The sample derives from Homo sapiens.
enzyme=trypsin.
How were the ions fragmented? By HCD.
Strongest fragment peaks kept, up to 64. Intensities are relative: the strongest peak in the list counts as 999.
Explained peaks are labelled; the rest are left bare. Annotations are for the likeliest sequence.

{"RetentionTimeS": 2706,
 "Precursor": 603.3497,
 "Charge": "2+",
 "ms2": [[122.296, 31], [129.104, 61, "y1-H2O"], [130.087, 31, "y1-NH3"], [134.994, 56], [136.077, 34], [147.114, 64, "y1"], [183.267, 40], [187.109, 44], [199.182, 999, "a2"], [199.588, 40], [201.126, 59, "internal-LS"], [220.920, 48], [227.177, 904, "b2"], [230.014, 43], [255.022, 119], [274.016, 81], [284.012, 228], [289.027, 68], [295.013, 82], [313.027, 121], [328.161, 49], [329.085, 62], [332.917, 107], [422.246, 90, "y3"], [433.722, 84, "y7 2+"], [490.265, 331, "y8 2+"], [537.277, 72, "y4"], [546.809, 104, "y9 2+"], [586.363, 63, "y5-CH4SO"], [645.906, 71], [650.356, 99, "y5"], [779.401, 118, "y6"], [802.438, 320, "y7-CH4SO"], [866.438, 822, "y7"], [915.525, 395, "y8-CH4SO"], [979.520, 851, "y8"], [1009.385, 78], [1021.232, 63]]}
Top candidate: LLLSELDM(ox)KK (confident)
Mods: oxidation on M8
Molecular formula: C53H96N12O17S
Backbone bonds with an ion: 8 of 9
Protein match: Coiled-coil domain-containing protein 33 (CCDC33, Q8N5R6)
Residues: 695-704
Species: Homo sapiens
Neutral mass: 1204.685 Da
Residues the ladder does not order: M8-K9